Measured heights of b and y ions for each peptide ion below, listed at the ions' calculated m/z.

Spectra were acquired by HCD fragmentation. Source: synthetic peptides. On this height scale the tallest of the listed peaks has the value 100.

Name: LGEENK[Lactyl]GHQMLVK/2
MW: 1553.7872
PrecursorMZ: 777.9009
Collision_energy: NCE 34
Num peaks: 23
147.113 100 y1
171.113 40 b2
246.181 62 y2
300.155 27 b3
359.265 34 y3
490.306 30 y4
533.252 16 b9(2+)
543.241 12 b5
563.805 12 y9(2+)
618.364 28 y5
692.848 25 y11(2+)
721.359 25 y12(2+)
743.357 14 b6
755.423 26 y6
812.445 79 y7
937.437 20 b8
1012.561 35 y8
1065.496 39 b9
1126.604 51 y9
1196.536 52 b10
1255.646 20 y10
1309.620 50 b11
1408.689 18 b12

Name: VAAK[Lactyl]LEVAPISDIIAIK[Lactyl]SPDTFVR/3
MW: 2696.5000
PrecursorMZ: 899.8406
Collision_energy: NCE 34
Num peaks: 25
171.113 8 b2
175.119 30 y1
242.150 10 b3
274.187 5 y2
411.211 2 y7(2+)
421.256 7 y3
442.266 14 b4
476.279 14 b9(2+)
511.269 3 y8(2+)
522.303 32 y4
532.821 3 b10(2+)
555.350 11 b5
684.393 26 b6
690.393 5 b13(2+)
734.383 57 y6
783.461 30 b7
821.415 100 y7
854.498 59 b8
1021.531 78 y8
1064.635 5 b10
1134.615 43 y9
1205.652 63 y10
1266.694 25 b12
1318.737 20 y11
1379.778 7 b13

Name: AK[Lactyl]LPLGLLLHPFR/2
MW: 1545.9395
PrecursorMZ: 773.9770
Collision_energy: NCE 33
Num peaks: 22
175.119 7 y1
272.160 75 b2
322.187 1 y2
385.245 17 b3
419.240 23 y3
476.790 3 y8(2+)
482.297 2 b4
533.332 1 y9(2+)
556.299 15 y4
581.858 14 y10(2+)
638.400 5 y11(2+)
652.403 2 b6
669.383 12 y5
765.487 1 b7
782.467 12 y6
878.571 1 b8
895.551 6 y7
952.573 26 y8
1065.657 10 y9
1128.714 2 b10
1162.709 100 y10
1275.794 17 y11

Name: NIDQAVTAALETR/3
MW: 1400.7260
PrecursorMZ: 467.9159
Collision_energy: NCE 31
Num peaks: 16
175.119 86 y1
228.134 45 b2
259.650 9 y4(2+)
276.167 92 y2
343.161 3 b3
405.209 63 y3
471.220 22 b4
518.293 63 y4
542.257 77 b5
589.330 100 y5
641.325 37 b6
660.367 67 y6
761.415 80 y7
813.410 5 b8
860.484 8 y8
931.521 5 y9

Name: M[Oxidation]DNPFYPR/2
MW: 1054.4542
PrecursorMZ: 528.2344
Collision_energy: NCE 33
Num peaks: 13
175.119 10 y1
263.070 29 b2
272.172 40 y2
340.182 10 y5(2+)
377.113 16 b3
397.203 1 y6(2+)
435.235 19 y3
474.165 1 b4
582.303 17 y4
621.234 1 b5
679.356 100 y5
793.399 23 y6
908.426 11 y7

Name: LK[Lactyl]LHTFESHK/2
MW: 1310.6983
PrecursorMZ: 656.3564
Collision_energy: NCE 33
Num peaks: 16
147.113 34 y1
284.172 23 y2
314.207 100 b2
371.204 17 y3
427.292 25 b3
443.214 14 y7(2+)
499.756 21 y8(2+)
500.246 12 y4
564.350 15 b4
599.814 29 y9(2+)
665.398 16 b5
748.362 38 y6
885.421 70 y7
941.509 30 b7
998.505 86 y8
1028.541 31 b8